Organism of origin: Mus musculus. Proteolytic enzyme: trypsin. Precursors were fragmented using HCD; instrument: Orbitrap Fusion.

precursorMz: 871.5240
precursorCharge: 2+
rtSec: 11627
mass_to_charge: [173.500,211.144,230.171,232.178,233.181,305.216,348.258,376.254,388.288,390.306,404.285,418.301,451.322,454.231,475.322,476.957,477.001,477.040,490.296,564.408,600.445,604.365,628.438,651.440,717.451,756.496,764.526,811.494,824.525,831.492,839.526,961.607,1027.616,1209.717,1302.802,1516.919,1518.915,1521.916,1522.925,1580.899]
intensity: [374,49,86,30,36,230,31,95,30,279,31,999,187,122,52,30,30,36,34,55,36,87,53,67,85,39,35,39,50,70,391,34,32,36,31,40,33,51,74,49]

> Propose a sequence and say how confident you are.
[TMTpro]-AVELNM[Oxidation]ISLK[TMTpro] (firm, 99%)

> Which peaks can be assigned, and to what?
305.216 (whole tag), 348.258 (a1), 376.254 (b1), 451.322 (y1), 475.322 (b2), 564.408 (y2), 604.365 (b3), 651.440 (y3), 717.451 (b4), 764.526 (y4), 831.492 (b5), 839.526 (parent-CH4SO^2), 961.607 (y6-CH4SO), 1027.616 (b7-CH4SO), 1302.802 (y9-CH4SO)

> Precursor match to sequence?
Taking 871.5225 as the calculated m/z, the error equals +1.7 ppm.

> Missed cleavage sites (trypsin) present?
None.